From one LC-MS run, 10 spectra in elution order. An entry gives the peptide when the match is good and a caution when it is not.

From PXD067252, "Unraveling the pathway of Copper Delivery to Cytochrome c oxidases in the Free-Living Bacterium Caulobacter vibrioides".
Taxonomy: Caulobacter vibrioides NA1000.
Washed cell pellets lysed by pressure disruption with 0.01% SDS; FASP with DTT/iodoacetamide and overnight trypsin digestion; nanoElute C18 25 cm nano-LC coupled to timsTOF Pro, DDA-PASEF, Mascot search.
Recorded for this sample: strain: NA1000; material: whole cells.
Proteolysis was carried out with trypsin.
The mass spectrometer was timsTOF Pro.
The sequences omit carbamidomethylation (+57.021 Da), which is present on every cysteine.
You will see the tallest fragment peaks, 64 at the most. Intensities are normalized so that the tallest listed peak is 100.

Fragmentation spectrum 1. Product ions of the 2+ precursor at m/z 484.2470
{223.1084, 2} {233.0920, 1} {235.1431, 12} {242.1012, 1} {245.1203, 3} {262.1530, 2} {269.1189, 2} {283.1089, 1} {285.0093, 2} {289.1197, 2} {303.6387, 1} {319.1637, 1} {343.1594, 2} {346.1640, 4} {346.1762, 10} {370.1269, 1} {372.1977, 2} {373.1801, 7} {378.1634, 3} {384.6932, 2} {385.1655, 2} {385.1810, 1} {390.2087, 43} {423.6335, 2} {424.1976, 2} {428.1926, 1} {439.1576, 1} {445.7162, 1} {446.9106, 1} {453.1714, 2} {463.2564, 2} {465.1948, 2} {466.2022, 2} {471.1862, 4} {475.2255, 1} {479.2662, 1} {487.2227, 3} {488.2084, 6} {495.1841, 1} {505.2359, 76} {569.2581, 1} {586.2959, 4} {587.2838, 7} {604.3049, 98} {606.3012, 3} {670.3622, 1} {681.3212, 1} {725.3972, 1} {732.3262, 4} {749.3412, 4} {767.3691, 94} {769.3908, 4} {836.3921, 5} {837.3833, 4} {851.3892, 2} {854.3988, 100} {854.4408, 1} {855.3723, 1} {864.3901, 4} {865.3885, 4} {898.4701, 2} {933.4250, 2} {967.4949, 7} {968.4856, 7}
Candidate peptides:
1. LSYVDQSR - very high
PTMs: none
Monoisotopic mass: 966.4771 Da
Precursor error: +2.5 ppm
Fragment assignments: 854.3988 is y7 | 604.3049 is y5 | 767.3691 is y6 | 505.2359 is y4 | 390.2087 is y3 | 346.1762 is b3-H2O | 587.2838 is y5-NH3 | 373.1801 is y3-NH3 | 488.2084 is y4-NH3 | 836.3921 is y7-H2O | 837.3833 is y7-NH3 | 586.2959 is y5-H2O | 378.1634 is YVD internal | 487.2227 is y4-H2O | 463.2564 is b4 | 372.1977 is y3-H2O | 465.1948 is SYVD internal | 262.1530 is y2 | 343.1594 is VDQ internal

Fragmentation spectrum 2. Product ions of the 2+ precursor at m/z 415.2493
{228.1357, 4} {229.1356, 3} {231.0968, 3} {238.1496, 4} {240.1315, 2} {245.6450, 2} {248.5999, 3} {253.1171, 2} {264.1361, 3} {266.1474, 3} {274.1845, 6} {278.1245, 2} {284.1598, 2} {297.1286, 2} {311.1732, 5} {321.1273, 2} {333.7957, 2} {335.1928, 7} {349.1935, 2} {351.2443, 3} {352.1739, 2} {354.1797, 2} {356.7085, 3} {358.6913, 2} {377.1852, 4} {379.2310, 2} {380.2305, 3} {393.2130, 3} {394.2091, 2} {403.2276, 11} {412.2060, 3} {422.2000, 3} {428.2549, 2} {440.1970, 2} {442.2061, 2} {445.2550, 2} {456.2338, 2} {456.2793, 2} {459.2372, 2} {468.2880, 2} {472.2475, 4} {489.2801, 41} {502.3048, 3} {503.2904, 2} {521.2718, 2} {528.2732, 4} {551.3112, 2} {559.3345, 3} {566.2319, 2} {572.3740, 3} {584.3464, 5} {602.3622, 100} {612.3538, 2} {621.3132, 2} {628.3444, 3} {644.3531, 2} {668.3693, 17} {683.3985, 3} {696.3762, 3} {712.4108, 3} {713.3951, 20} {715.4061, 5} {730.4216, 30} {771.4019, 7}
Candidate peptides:
1. VQLTNVR - high
PTMs: none
Monoisotopic mass: 828.4818 Da
Precursor error: +2.8 ppm
Fragment assignments: 602.3622 is y5 | 489.2801 is y4 | 730.4216 is y6 | 713.3951 is y6-NH3 | 274.1845 is y2 | 584.3464 is y5-H2O | 472.2475 is y4-NH3 | 228.1357 is b2 | 712.4108 is y6-H2O | 356.7085 is y6-H2O(2+)

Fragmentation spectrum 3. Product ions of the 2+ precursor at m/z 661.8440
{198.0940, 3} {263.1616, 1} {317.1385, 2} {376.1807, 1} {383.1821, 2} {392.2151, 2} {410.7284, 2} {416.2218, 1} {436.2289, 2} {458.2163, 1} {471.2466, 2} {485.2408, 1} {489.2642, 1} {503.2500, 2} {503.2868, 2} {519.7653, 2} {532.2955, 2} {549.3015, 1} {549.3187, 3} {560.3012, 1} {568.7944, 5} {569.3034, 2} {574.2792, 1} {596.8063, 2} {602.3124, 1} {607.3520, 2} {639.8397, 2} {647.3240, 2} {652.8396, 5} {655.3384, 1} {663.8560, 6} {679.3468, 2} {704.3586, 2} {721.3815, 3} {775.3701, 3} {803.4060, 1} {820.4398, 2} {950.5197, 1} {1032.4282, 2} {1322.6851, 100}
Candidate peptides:
1. SVTSQVGDAFRR - high
PTMs: none
Monoisotopic mass: 1321.6739 Da
Precursor error: -0.3 ppm
Fragment assignments: 1322.6851 is parent | 568.7944 is y10(2+) | 652.8396 is parent-H2O(2+) | 549.3187 is y4 | 721.3815 is y6 | 503.2500 is b5 | 410.7284 is y7(2+) | 647.3240 is y5-NH3 | 820.4398 is y7 | 532.2955 is y4-NH3 | 704.3586 is y6-NH3 | 602.3124 is b6 | 485.2408 is b5-H2O | 803.4060 is y7-NH3

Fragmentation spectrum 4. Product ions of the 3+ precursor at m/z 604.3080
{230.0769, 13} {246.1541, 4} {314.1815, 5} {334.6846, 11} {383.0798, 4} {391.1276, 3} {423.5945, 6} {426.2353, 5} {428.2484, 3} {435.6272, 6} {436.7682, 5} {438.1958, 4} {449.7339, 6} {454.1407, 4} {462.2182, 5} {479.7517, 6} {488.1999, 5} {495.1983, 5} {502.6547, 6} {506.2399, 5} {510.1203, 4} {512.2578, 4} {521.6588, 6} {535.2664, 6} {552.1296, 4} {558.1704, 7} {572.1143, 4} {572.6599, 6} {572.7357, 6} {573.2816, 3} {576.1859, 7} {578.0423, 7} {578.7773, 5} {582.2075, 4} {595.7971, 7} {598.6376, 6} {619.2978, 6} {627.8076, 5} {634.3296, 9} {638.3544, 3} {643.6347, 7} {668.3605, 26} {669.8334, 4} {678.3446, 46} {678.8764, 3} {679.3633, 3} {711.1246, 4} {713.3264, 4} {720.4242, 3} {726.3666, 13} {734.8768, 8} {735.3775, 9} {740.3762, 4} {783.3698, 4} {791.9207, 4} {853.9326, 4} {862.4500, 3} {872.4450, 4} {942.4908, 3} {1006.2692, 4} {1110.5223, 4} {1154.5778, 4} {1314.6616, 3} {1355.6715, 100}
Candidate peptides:
1. DNLITVSEGVDHREAR - high
PTMs: none
Monoisotopic mass: 1809.8969 Da
Precursor error: +2.9 ppm
Fragment assignments: 1355.6715 is y12 | 678.3446 is y12(2+) | 668.3605 is y5 | 230.0769 is b2 | 726.3666 is b7-NH3 | 334.6846 is y5(2+) | 735.3775 is y13(2+) M+1 | 734.8768 is y13(2+) | 619.2978 is y11-NH3(2+) | 598.6376 is parent-NH3(3+) | 627.8076 is y11(2+) | 783.3698 is b14(2+) | 669.8334 is y12-NH3(2+) | 872.4450 is b8 | 246.1541 is y2 | 638.3544 is b6-H2O

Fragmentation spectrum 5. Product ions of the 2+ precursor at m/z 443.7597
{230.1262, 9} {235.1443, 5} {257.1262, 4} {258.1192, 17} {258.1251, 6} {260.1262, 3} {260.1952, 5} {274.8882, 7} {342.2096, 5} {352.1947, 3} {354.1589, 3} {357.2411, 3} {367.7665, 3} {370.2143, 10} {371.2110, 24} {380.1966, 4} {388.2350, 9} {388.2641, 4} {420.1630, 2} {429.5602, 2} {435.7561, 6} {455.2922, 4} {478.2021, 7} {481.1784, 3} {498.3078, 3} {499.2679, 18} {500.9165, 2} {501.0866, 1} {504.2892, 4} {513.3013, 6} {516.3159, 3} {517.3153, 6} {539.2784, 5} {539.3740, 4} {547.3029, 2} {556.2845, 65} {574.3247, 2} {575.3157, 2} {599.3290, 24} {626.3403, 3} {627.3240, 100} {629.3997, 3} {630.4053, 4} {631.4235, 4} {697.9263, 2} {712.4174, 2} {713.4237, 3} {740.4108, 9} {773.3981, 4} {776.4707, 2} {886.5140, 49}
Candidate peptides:
1. AQLGAWIK - moderate
Fragment assignments: 627.3240 is b6 | 886.5140 is parent | 599.3290 is a6 | 371.2110 is AWI internal | 370.2143 is b4 | 740.4108 is b7 | 517.3153 is y4 | 260.1952 is y2 | 352.1947 is b4-H2O | 712.4174 is a7 | 574.3247 is y5

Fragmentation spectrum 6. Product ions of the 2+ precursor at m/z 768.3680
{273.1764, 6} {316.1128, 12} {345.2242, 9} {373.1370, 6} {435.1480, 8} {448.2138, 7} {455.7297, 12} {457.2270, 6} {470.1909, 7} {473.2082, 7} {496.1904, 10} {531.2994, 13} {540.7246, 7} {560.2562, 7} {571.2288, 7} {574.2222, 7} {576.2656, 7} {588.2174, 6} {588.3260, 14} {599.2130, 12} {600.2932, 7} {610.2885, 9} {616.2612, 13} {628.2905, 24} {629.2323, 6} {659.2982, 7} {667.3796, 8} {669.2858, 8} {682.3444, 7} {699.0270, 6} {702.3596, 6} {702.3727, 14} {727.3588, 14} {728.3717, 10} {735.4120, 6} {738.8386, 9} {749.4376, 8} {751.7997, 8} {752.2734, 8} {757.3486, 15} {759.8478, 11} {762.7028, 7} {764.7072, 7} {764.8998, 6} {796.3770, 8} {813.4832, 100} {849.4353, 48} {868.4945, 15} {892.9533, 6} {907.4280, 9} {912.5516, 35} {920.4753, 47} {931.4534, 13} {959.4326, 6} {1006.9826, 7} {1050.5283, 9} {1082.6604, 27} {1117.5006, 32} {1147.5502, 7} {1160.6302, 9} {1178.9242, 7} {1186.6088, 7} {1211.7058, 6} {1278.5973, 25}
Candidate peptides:
1. VSADNEAFNGWIGR - very high
PTMs: none
Monoisotopic mass: 1534.7165 Da
Precursor error: +3.2 ppm
Fragment assignments: 849.4353 is y7 | 920.4753 is y8 | 1278.5973 is y11 | 702.3727 is y6 | 588.3260 is y5 | 616.2612 is b6 | 531.2994 is y4 | 759.8478 is parent-NH3(2+) | 345.2242 is y3 | 669.2858 is b7-H2O | 470.1909 is b5-NH3

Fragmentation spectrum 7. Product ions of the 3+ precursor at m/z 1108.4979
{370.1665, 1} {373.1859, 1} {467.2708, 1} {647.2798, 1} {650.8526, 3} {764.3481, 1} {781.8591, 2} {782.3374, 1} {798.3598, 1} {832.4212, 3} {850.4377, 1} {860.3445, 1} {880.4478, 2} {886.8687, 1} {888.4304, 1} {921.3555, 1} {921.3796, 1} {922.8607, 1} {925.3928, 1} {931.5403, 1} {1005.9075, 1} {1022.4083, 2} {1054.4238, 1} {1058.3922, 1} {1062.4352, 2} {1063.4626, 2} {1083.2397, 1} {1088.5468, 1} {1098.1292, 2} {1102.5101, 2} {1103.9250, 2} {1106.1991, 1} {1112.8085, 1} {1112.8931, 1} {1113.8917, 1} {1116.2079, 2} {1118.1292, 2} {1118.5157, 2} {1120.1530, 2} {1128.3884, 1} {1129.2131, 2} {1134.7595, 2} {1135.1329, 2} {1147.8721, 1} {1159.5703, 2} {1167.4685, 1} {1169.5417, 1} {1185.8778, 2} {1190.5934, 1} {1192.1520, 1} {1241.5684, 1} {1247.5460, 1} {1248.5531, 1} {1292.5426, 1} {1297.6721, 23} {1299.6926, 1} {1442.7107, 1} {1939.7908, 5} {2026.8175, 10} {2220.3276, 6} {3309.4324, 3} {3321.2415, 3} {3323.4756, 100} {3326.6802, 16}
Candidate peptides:
1. YFGEEGVGHCGVCDICVSPPTGIDATQAAQK - low
Fragment assignments: 3323.4756 is parent | 1297.6721 is y13 | 2026.8175 is b18 | 1939.7908 is b17 | 832.4212 is y8 | 1062.4352 is b19(2+) | 1102.5101 is parent-H2O(3+) | 1292.5426 is b12 | 782.3374 is b7

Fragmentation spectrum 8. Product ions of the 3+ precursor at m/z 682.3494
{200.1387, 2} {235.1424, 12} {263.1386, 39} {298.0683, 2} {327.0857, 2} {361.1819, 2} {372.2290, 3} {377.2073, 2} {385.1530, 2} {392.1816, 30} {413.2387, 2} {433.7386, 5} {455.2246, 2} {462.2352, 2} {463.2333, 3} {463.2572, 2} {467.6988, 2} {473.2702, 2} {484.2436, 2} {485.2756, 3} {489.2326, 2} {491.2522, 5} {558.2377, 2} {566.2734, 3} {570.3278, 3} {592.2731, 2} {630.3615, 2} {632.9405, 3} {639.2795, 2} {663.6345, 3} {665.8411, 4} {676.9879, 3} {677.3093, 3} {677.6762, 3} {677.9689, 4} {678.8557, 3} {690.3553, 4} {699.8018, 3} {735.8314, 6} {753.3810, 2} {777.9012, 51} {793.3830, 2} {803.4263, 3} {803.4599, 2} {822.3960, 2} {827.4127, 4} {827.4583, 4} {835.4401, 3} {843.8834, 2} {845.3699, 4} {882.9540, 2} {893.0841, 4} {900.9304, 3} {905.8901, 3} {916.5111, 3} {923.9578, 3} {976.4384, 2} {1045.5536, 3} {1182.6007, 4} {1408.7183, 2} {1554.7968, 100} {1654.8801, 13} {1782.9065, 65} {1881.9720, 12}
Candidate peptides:
1. YVEVPGAFHEILVETDAR - very high
PTMs: none
Monoisotopic mass: 2044.0266 Da
Precursor error: -0.1 ppm
Fragment assignments: 1554.7968 is y14 | 1782.9065 is y16 | 777.9012 is y14(2+) | 263.1386 is b2 | 392.1816 is b3 | 235.1424 is a2 | 1881.9720 is y17 | 491.2522 is b4 | 1182.6007 is y10 | 803.4263 is y7 | 1045.5536 is y9 | 916.5111 is y8 | 361.1819 is y3 | 462.2352 is y4 | 882.9540 is y16-H2O(2+) | 463.2572 is a4

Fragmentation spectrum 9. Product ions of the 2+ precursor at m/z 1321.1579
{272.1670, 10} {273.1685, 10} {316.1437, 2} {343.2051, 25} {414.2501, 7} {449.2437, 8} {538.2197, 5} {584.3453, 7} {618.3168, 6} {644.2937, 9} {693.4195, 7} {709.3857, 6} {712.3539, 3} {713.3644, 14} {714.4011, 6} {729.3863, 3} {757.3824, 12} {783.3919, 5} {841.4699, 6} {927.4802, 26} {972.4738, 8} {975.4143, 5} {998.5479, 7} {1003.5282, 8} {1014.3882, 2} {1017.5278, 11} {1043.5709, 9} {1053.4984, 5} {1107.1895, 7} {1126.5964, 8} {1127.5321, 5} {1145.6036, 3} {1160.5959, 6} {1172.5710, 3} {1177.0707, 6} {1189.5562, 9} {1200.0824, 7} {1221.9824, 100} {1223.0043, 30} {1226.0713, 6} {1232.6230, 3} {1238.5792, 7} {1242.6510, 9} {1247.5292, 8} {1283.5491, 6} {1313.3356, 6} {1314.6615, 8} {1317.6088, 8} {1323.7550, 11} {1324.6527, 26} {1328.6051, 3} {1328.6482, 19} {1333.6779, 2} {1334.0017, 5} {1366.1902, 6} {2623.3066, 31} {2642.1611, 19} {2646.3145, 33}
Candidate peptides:
1. LSDAQELGIEALM[Oxidation]DQGLQEGLAAPR - high
PTMs: oxidation on M13
Monoisotopic mass: 2640.3065 Da
Precursor error: -2.0 ppm
Fragment assignments: 927.4802 is b9 | 343.2051 is y3 | 757.3824 is b7 | 272.1670 is y2 | 644.2937 is b6 | 414.2501 is y4 | 584.3453 is y6

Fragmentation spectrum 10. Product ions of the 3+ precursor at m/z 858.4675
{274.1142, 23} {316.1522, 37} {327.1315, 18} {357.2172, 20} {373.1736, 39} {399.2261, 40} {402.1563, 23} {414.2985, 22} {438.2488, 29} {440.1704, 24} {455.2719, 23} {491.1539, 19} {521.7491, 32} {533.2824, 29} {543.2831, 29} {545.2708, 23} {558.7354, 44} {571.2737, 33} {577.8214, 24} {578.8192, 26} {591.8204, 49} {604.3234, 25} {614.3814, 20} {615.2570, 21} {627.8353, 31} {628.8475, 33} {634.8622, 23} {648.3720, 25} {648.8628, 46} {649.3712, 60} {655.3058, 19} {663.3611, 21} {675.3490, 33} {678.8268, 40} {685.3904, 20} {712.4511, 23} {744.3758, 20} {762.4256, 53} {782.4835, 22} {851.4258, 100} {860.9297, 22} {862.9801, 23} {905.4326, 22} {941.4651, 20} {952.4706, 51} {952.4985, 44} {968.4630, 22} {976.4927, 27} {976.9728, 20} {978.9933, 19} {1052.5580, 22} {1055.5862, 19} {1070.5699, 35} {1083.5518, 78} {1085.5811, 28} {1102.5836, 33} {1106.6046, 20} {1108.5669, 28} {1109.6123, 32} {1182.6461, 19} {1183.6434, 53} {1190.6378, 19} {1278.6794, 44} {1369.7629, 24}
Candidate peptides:
1. KLLAGEIEDGGVIAVGVTDGQLSFGK - high
PTMs: none
Monoisotopic mass: 2572.3748 Da
Precursor error: +2.3 ppm
Fragment assignments: 851.4258 is y8 | 1083.5518 is b11 | 952.4706 is y9 | 591.8204 is b12(2+) | 1278.6794 is y13 | 952.4985 is b9-NH3 | 373.1736 is GVTD internal | 316.1522 is VTD internal | 533.2824 is b11-H2O(2+) | 1108.5669 is y11 | 604.3234 is y12(2+) | 648.3720 is b13(2+) | 357.2172 is VGVT internal | 1182.6461 is b12